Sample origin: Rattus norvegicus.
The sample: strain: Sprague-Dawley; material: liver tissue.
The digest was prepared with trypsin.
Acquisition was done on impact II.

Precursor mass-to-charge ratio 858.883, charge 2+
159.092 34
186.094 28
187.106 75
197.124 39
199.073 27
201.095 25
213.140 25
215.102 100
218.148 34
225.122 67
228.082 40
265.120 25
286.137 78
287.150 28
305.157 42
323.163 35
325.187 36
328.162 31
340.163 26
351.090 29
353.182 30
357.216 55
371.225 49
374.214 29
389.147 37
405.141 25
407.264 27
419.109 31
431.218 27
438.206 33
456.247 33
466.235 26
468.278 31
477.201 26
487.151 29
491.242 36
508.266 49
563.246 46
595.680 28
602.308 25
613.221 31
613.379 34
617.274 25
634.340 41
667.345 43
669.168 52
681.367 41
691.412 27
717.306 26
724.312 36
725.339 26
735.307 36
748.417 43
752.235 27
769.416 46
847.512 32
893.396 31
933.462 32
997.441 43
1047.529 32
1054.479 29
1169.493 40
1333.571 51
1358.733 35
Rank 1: DVAVYDGSWSEWFR
Confidence in the match: moderate, 80%
Fragment matches: {"215.102": "b2", "286.137": "b3", "187.106": "a2", "508.266": "y3", "997.441": "y7", "305.157": "y2-NH3", "1169.493": "y9", "491.242": "y3-NH3", "159.092": "imm. W", "893.396": "y6-NH3", "1054.479": "y8"}